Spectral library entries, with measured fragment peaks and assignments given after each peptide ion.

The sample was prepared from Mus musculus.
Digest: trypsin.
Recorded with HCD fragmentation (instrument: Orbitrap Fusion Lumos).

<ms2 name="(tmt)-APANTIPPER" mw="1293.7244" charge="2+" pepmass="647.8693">
<productMz>175.119 178.202 230.170 273.212 283.140 301.207 324.156 341.182 342.166 366.177 384.188 438.235 469.298 479.262 481.241 498.267 583.340 611.351 625.857 639.357 640.361 656.393 666.377 684.388 712.399 753.446 769.477 779.460 797.472 826.442 897.478 950.505 994.531 1065.568 1119.581 1122.592 1136.605 1137.603 1139.615 1140.612</productMz>
<rel>235 109 457 345 48 440 40 71 39 70 132 126 36 36 416 438 120 70 41 42 66 102 73 407 53 36 134 40 285 85 75 43 999 176 35 43 183 307 274 390</rel>
<assignment>"y1" "" "intact tag" "a1" "int(PAN)" "b1" "int(PPE)" "" "" "" "y3-NH3" "" "b3" "" "y4-NH3" "y4" "b4" "y5" "" "parent-NH3²⁺" "" "a5" "b5-H2O" "b5" "y6" "" "a6" "b6-H2O" "b6" "y7" "y8" "" "y9" "" "" "" "" "" "" ""</assignment>
</ms2>
Confidence: secure

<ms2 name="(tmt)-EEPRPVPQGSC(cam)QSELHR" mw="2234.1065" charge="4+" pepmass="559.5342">
<productMz>133.043 175.119 178.202 230.170 312.178 359.213 425.262 455.271 460.261 469.269 488.255 526.308 547.295 554.304 567.826 568.328 581.824 582.326 596.338 602.325 610.335 610.836 639.853 640.355 641.336 644.845 645.346 653.851 688.361 719.868 720.370 724.382 733.867 734.365 742.881 752.369 769.394 798.396 920.502 929.424</productMz>
<rel>262 347 315 134 263 119 398 364 126 999 509 321 200 307 144 205 258 332 163 116 389 489 326 450 802 263 376 396 95 242 360 98 110 204 142 251 332 101 127 177</rel>
<assignment>"imm C(cam)" "y1" "" "intact tag" "y2" "b1" "y3" "" "a2" "b6²⁺" "b2" "" "" "y4" "" "" "b8²⁺" "b8²⁺ 13C" "" "" "b9²⁺" "b9²⁺ 13C" "" "" "y5" "b10-H2O²⁺" "b10-H2O²⁺ 13C" "b10²⁺" "" "" "" "b4-NH3" "b11²⁺" "" "" "y6-NH3" "y6" "" "b6-NH3" "y7"</assignment>
</ms2>
Confidence: secure

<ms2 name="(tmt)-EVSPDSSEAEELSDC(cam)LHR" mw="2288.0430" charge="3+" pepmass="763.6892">
<productMz>175.119 178.202 199.071 201.087 213.087 230.170 235.108 282.109 295.151 312.178 359.213 376.276 448.222 457.227 458.281 527.303 545.313 562.340 585.293 652.406 700.319 723.443 724.445 757.393 787.351 826.414 844.424 900.435 913.445 931.456 965.524 1011.466 1012.464 1029.477 1060.498 1131.535 1140.509 1158.519 1229.556 1230.559</productMz>
<rel>267 156 88 124 196 189 99 85 82 111 193 119 108 82 268 154 999 81 401 89 160 83 85 642 573 207 304 384 326 219 116 75 80 279 246 94 77 237 147 196</rel>
<assignment>"y1" "" "" "int(EA)" "int(PD)" "intact tag" "" "" "y2-NH3" "y2" "b1" "" "" "" "b2" "b3-H2O" "b3" "" "y4" "" "y5" "" "" "b5" "y6" "b6-H2O" "b6" "y7" "b7-H2O" "b7" "" "y8-H2O" "y8-H2O 13C" "y8" "b8" "b9" "y9-H2O" "y9" "y10" "y10 13C"</assignment>
</ms2>
Confidence: secure

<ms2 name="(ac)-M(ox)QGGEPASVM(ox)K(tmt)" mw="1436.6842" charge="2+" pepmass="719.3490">
<productMz>141.102 169.061 169.097 178.198 178.205 186.087 187.071 190.053 230.170 243.109 256.129 311.134 318.112 326.146 354.141 355.125 372.151 375.133 376.276 432.155 439.254 459.313 489.360 523.311 558.382 605.299 622.379 645.413 675.423 691.348 701.438 709.412 716.450 780.448 813.503 877.500 942.543 999.566 1056.587 1120.585</productMz>
<rel>42 50 64 42 136 119 108 267 308 139 42 38 59 60 124 51 132 119 381 66 77 272 197 218 117 99 82 280 59 39 45 172 121 44 999 352 48 68 90 41</rel>
<assignment>"" "" "" "" "" "" "" "b1" "intact tag" "int(QGG)" "int(PAS)" "b3-CH4SO" "b2" "" "" "" "int(QGGE)" "b3" "y1" "b4" "y6²⁺" "y2-CH4SO" "" "y2" "y3-CH4SO" "" "y3" "y4-CH4SO" "" "" "" "y4" "y5-CH4SO" "y5" "y6-CH4SO" "y6" "y7-CH4SO" "y8-CH4SO" "y9-CH4SO" "y9"</assignment>
</ms2>
Confidence: secure